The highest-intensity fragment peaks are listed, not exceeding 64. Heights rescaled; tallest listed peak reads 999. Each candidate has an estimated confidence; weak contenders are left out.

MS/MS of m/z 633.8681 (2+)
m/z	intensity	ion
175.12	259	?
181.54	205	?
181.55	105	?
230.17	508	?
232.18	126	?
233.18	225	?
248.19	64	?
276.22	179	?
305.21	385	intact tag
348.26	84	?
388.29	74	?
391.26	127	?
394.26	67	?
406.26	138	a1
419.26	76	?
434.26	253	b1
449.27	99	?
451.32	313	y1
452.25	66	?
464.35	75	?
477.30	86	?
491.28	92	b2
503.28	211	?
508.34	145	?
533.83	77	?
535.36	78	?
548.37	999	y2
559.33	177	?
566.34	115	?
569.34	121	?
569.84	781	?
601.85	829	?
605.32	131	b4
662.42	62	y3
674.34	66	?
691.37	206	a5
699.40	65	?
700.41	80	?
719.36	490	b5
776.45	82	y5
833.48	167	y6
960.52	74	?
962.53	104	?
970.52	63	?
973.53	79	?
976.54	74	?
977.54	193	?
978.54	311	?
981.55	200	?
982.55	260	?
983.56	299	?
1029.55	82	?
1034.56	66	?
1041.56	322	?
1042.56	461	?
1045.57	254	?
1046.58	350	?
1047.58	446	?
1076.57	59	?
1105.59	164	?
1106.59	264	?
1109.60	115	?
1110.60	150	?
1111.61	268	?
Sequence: (+304.21)-EGGGNPK(+304.21) - 99%
Mods: a TMTpro tag on the N-terminus and a TMTpro tag on K7 | Explained intensity: 25% | Bonds covered: 5 of 6 | Source protein: Talin-2 (Tln2, Q71LX4) | Residues: 1784-1790 | Residues the ladder does not order: none

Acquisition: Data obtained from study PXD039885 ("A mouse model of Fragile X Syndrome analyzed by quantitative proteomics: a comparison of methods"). The material is from Mus musculus. The sample: material: cerebellum; tmt mix: wild type and Fmr1 knockout. The peptides result from digestion with trypsin. These are HCD spectra acquired on Orbitrap Eclipse.